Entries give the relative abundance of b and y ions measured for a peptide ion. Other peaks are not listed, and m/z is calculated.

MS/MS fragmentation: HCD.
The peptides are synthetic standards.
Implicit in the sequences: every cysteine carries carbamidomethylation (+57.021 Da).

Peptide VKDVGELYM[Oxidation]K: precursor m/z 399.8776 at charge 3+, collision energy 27
{147.113, 12} "y1"
{228.171, 6} "b2"
{229.109, 6} "y3(2+)"
{250.147, 2} "b5(2+)"
{285.651, 18} "y4(2+)"
{294.148, 37} "y2"
{314.669, 8} "b6(2+)"
{343.198, 15} "b3"
{428.218, 12} "y7(2+)"
{442.266, 5} "b4"
{457.212, 100} "y3"
{499.287, 14} "b5"
{549.779, 24} "y9(2+)"
{570.296, 46} "y4"
{628.330, 41} "b6"
{699.338, 5} "y5"
{741.414, 4} "b7"
{756.360, 7} "y6"
{855.428, 2} "y7"
{970.455, 2} "y8"

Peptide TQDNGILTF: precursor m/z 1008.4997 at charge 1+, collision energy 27
{230.114, 25} "b2"
{267.134, 16} "y2"
{345.140, 34} "b3"
{459.183, 24} "b4"
{516.205, 66} "b5"
{629.289, 100} "b6"
{742.373, 34} "b7"
{843.421, 28} "b8"

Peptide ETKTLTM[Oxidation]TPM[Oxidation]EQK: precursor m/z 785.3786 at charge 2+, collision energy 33
{147.113, 18} "y1"
{231.098, 3} "b2"
{275.171, 27} "y2"
{359.193, 27} "b3"
{404.214, 11} "y3"
{460.240, 51} "b4"
{551.249, 4} "y4"
{573.324, 18} "b5"
{648.302, 100} "y5"
{670.333, 44} "y11(2+)"
{674.372, 11} "b6"
{720.857, 25} "y12(2+)"
{749.350, 51} "y6"
{896.385, 35} "y7"
{922.455, 6} "b8"
{997.433, 82} "y8"
{1110.517, 56} "y9"
{1211.565, 54} "y10"
{1339.660, 4} "y11"

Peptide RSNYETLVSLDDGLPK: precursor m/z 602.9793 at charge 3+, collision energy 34
{147.113, 26} "y1"
{244.166, 100} "y2"
{261.127, 3} "b4(2+)"
{325.648, 5} "b5(2+)"
{357.250, 4} "y3"
{358.183, 9} "b3"
{376.172, 7} "b6(2+)"
{414.271, 17} "y4"
{422.724, 2} "y8(2+)"
{482.248, 3} "b8(2+)"
{521.247, 23} "b4"
{525.764, 2} "b9(2+)"
{529.298, 15} "y5"
{644.325, 39} "y6"
{650.289, 42} "b5"
{725.377, 2} "y13(2+)"
{751.337, 90} "b6"
{757.409, 25} "y7"
{844.441, 79} "y8"
{864.421, 84} "b7"
{943.509, 23} "y9"
{963.489, 14} "b8"
{1050.521, 6} "b9"
{1056.594, 3} "y10"

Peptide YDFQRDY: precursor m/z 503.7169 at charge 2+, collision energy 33
{279.098, 26} "b2"
{453.209, 14} "y3"
{581.268, 28} "y4"
{728.336, 100} "y5"
{825.353, 6} "b6"
{843.363, 79} "y6"

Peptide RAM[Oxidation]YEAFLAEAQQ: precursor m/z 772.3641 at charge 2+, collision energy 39
{147.076, 69} "y1"
{228.146, 3} "b2"
{275.135, 13} "y2"
{346.172, 4} "y3"
{369.666, 11} "b6(2+)"
{375.181, 4} "b3"
{443.200, 7} "b7(2+)"
{499.742, 4} "b8(2+)"
{535.260, 1} "b9(2+)"
{538.244, 3} "b4"
{667.287, 15} "b5"
{738.324, 58} "b6"
{885.392, 100} "b7"
{998.476, 25} "b8"
{1069.514, 14} "b9"
{1198.556, 11} "b10"
{1269.593, 3} "b11"

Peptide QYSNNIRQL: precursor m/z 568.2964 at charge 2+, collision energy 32
{132.102, 3} "y1"
{260.160, 2} "y2"
{292.129, 6} "b2"
{379.161, 3} "b3"
{416.262, 36} "y3"
{502.749, 19} "b8(2+)"
{529.346, 24} "y4"
{643.389, 27} "y5"
{757.432, 24} "y6"
{844.464, 100} "y7"
{876.432, 2} "b7"
{1007.527, 16} "y8"